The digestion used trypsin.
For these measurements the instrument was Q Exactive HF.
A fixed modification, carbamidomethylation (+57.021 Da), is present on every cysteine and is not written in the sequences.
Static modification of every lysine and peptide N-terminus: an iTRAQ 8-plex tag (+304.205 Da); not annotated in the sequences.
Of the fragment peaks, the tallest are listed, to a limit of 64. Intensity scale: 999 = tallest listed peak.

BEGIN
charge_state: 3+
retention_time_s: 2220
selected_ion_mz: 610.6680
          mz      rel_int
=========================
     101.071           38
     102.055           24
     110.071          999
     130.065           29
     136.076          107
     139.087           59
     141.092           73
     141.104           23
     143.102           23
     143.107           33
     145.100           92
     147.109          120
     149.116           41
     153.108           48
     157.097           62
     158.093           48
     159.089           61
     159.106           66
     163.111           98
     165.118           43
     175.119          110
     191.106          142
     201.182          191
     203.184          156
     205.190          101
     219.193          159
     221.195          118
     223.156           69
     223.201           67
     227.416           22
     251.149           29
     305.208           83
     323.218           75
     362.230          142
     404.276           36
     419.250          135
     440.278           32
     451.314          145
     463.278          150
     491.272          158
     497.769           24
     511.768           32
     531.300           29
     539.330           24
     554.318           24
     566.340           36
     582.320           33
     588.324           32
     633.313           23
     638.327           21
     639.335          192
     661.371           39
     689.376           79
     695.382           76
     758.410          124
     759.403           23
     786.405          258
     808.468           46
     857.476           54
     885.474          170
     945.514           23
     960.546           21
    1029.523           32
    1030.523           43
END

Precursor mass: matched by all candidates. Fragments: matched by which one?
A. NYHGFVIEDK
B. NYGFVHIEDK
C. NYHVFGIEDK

B

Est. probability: 0.99
Labelled peaks:
110.071 immonium H
786.405 b(4)+
639.335 b(3)+
885.474 b(5)+
451.314 y(1)+
419.250 b(1)+
758.410 a(4)+
136.076 immonium Y
305.208 cleaved tag
695.382 y(3)+
857.476 a(5)+
808.468 y(4)+
566.340 y(2)+
582.320 b(2)+
511.768 b(6)++
251.149 internal HI
554.318 a(2)+
102.055 immonium E
945.514 y(5)+